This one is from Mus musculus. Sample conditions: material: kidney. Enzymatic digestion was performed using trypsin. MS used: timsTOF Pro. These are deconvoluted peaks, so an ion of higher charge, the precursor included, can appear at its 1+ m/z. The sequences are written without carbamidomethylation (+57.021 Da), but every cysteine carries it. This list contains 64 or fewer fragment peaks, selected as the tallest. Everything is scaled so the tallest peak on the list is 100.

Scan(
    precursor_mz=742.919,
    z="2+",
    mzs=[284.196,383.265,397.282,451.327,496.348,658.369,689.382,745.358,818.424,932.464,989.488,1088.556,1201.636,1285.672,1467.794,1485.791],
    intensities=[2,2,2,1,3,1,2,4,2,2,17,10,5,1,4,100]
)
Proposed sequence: GIILVGNEEQK[+86.0368]AK
Reliability: 0.85
Close rivals: something unlisted 0.15
Mods: hydroxyisobutyrylation on K11
Calculated monoisotopic mass: 1483.8246 Da
Matched intensity: 30%
Backbone bonds with an ion: 6 of 12
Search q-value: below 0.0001
Species: Mus musculus
Measured neutral mass: 1483.823 Da
Fragment annotation:
ion	m/z
b3	284.196
int ILVG	383.265
b4	397.282
b5	496.348
y5	689.382
y6	818.424
y7	932.464
y8	989.488
y9	1088.556
y10	1201.636